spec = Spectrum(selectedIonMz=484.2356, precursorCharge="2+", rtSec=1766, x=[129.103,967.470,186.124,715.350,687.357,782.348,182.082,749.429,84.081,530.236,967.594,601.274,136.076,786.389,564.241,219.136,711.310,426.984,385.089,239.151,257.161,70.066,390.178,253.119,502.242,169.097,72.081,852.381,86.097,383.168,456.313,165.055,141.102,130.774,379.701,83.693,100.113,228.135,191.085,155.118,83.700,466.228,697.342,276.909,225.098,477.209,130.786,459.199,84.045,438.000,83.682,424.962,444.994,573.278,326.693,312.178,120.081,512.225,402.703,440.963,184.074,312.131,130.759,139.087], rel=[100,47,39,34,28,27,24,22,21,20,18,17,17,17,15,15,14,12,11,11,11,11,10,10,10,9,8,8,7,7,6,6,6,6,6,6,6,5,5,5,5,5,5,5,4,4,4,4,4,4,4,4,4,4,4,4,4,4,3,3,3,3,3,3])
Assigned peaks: K-NH3 immonium (84.08) | F immonium (120.08) | Y immonium (136.08) | b2-NH3 (169.10) | y1 (182.08) | b2 (186.12) | b3-H2O (239.15) | y2 (253.12) | b3 (257.16) | internal-SSH (312.13) | internal-SSHA (383.17) | y3 (390.18) | y4-H2O (459.20) | y4 (477.21) | y5 (564.24) | a7 (687.36) | b7-H2O (697.34) | y6 (711.31) | b7 (715.35) | y7 (782.35) | b8 (786.39) | prec (967.47)
Best candidate: GKAFSSHAY
Confidence: 99%
Other contenders: nothing close
Modifications: none
Elemental formula: C44H62N12O13
Calculated mass: 966.4559 Da
Precursor error: +0.7 ppm
Intensity explained: 48%
Bond coverage: 7 of 8
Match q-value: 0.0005
Protein: Zinc finger protein 74 (ZNF74, Q16587)
Protein positions: 478-486
Stretches of unproven order: G1-K2

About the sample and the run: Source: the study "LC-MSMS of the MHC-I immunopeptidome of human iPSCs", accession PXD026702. This sample is of Homo sapiens origin. Undigested sample; no protease applied. The mass spectrometer was Q Exactive HF.